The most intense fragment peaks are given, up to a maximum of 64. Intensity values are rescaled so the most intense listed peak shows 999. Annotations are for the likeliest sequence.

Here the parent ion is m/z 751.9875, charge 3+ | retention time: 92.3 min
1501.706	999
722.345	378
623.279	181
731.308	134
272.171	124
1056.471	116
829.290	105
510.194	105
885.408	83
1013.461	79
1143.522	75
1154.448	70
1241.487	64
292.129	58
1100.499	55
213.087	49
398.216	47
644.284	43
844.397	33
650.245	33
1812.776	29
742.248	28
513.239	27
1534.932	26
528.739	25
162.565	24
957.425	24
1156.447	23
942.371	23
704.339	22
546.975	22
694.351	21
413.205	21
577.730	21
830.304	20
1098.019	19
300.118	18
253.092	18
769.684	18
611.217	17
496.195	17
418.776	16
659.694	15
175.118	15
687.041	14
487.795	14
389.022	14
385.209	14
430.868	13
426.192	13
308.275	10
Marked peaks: {"175.118": "y1 +R", "272.171": "y2 +P", "496.195": "y4 +GS(+79.97)", "611.217": "y5 +D", "829.290": "y7 +SM", "942.371": "y8 +I", "1154.448": "y10 +PD", "577.730": "y10^2+", "1241.487": "y11 +S", "253.092": "b2 +DH", "510.194": "b5 +GAE", "623.279": "b6 +I", "722.345": "b7 +V", "885.408": "b8 +Y", "1013.461": "b9 +Q", "1100.499": "b10 +S", "398.216": "y4-H3PO4", "513.239": "y5-H3PO4", "644.284": "y6-H3PO4", "731.308": "y7-H3PO4", "844.397": "y8-H3PO4", "1056.471": "y10-H3PO4", "528.739": "y10-H3PO4^2+", "704.339": "b7-H2O", "694.351": "a7", "213.087": "PD internal", "292.129": "YQ internal", "300.118": "SPD internal", "413.205": "SPDI internal"}
Candidate sequences:
#1 DHGAEIVYQSPDISMDGS(+79.97)PR	99%
Chemical formula: C91H141N26O37PS
Precursor mass error: -0.1 ppm
Intensity explained: 57%
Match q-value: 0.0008
Measured neutral mass: 2252.941 Da

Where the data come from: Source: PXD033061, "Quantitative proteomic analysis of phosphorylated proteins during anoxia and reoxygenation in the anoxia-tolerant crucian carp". The sample is from Carassius carassius. Conditions of this sample: material: brain; extract: phosphopeptides (TiO2 enrichment). The digesting enzyme was trypsin. What were the spectra measured on? Q Exactive.